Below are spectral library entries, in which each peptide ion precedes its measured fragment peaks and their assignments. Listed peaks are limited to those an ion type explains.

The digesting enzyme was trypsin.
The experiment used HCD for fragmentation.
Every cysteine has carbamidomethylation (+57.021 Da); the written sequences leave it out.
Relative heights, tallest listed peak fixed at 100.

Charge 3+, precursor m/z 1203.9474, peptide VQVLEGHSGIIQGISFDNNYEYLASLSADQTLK
258.15 7 internal SGI
260.20 7 y2
293.11 8 internal YE
299.17 9 internal IQG
327.20 25 b3
350.14 8 internal SFD
361.25 15 y3
440.28 6 b4
471.29 7 y4-18
489.30 26 y4
604.33 24 y5
659.86 20 b13^2
675.38 33 y6
762.40 83 y7
850.45 12 b8
875.49 36 y8
907.46 15 b9
962.51 87 y9
1020.55 43 b10
1033.56 100 y10
1133.63 57 b11
1146.65 67 y11
1261.69 46 b12
1309.70 52 y12
1318.71 29 b13
1431.80 54 b14
1438.74 38 y13
1500.81 11 b15-18
1518.80 11 b15
1601.79 17 y14
Estimated probability: 0.99

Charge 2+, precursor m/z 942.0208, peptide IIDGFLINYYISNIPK
199.18 100 a2
227.18 34 b2
244.17 81 y2
286.14 26 internal IDG
320.13 61 internal DGF
342.20 17 b3
399.22 16 b4
433.21 97 internal IDGF
441.18 28 internal NYY
518.30 33 a5
546.29 55 b5
554.26 35 internal INYY
558.32 24 y5
659.38 17 b6
834.48 38 y7
997.54 19 y8
1094.55 17 y9-17
1111.58 53 y9
1224.66 36 y10
1337.76 23 y11
1656.87 18 y14
Estimated probability: 0.99

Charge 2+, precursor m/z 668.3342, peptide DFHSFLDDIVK
147.11 100 y1
225.10 28 internal HS
235.11 27 a2
246.18 51 y2
261.16 20 internal FL
344.15 17 internal LDD
359.27 17 y3
382.15 30 b3-18
400.16 64 b3
537.29 65 y9^2
849.47 29 y7
936.51 81 y8
977.40 83 b8
1090.49 31 b9
Estimated probability: 0.99